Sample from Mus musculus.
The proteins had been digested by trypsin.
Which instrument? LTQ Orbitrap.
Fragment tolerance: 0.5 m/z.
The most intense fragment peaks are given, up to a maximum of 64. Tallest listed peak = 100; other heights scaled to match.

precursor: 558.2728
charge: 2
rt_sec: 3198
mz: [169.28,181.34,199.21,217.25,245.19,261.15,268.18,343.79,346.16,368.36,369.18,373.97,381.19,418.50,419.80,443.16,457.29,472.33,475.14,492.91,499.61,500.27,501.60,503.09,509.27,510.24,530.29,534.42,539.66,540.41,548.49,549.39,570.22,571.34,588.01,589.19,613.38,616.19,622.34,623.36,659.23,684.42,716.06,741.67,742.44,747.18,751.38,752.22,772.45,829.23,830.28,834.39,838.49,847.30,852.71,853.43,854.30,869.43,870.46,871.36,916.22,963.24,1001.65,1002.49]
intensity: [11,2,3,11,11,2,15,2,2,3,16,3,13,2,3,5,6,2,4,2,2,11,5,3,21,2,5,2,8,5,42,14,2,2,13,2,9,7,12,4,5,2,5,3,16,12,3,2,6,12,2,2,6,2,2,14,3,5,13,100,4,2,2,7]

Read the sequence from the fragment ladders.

The precursor sits at m/z 558.2728 with charge 2+, so the neutral mass is 1114.531 Da.

y ladder from the C-terminus, baseline water + proton = 19.018:
y 369.18: +350.16 = residues left unassigned
y 500.27: +131.09 = M
y 613.38: +113.11 = L/I
y 742.44: +129.06 = E
y 871.36: +128.92 = E
y 1002.49: +131.13 = M
Remainder from the last y ion to MH+: 113.05 = L/I

With a proton (1.007) as the starting point, the b ladder from the N-terminus reads:
b2 245.19: +244.18 = a gap (could be D + E, or F + P, or L/I + M, or M(+15.99) + P, in either order)
b4 503.09: +257.90 = maybe E + E
b5 616.19: +113.10 = L/I
b7 834.39: +218.20 = a gap (could be A + F, or A + M(+15.99), or M + S, in either order)
Difference between MH+ less water and the last b ion: 263.14 = residues left unassigned

Given the precursor mass, the b ion at 834.39 and the y ion at 369.18 break bonds that are 87.02 apart: S

Result: LMEELMS(263.14 Da), incomplete where a mass is shown. Mass does not tell L from I, so L stands for either.

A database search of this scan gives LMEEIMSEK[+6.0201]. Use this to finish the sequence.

EK[+6.0201] accounts for the 263.14 gap (calc. 263.158).
Whole peptide: calculated 1114.535 Da, measured 1114.531.

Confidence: very strong
Fragment annotation: 369.18 = y3, 500.27 = y4, 613.38 = y5, 742.44 = y6, 871.36 = y7, 1002.49 = y8, 245.19 = b2, 503.09 = b4, 616.19 = b5, 834.39 = b7, 853.43 = y7-H2O, 217.25 = a2, 346.16 = a3, 854.30 = y7-H2O 13C